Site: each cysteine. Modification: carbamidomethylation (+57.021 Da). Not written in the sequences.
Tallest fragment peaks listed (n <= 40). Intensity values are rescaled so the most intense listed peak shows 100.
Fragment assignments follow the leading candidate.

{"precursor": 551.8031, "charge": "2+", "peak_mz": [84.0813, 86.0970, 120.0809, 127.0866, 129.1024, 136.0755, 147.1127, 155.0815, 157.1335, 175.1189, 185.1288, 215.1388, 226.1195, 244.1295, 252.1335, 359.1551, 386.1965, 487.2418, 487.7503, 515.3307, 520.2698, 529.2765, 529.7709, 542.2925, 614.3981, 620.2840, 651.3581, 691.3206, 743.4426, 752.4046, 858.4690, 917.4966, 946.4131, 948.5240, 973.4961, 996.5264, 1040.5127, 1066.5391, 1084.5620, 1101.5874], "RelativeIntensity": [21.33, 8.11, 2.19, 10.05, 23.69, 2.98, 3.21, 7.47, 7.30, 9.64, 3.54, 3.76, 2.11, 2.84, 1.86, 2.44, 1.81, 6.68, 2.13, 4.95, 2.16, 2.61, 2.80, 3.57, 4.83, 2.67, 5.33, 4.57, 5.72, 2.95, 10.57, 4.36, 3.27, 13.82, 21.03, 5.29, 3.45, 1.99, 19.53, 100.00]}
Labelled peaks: 175.1189 (y1 +R), 515.3307 (y4 +QIV), 614.3981 (y5 +V), 743.4426 (y6 +E), 858.4690 (y7 +D), 973.4961 (y8 +D), 244.1295 (b2 +KD), 359.1551 (b3 +D), 226.1195 (b2-H2O), 542.2925 (p-H2O++), 1101.5874 (p), 84.0813 (Imm-K-NH3), 86.0970 (Imm-L/I)
Candidates:
1. KDDEVQIVR with an M+1 precursor (90%)
Molecular formula: C46H80N14O17; Theoretical neutral mass: 1100.5826 Da; Explained intensity: 57%; Precursor neutral mass: 1101.592 Da (M+1 peak); Residues whose order the peaks leave open: Q6-V8
Likely co-fragmented peptide: GPPVTPLHER (2+, m/z 551.80): 155.0815 (b2), 252.1335 (b3), 651.3581 (y5), 752.4046 (y6), 948.5240 (y8)

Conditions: Organism: Arabidopsis thaliana. The sample: strain: Col-0; material: root; treatment: biotin 150 µM, 1 h; extract: streptavidin pull-down of biotinylated proteins. Proteins were subjected to digestion with trypsin. The instrument used was Q Exactive HF. Processing: isotope clusters collapsed and converted to charge 1; other peaks left as measured.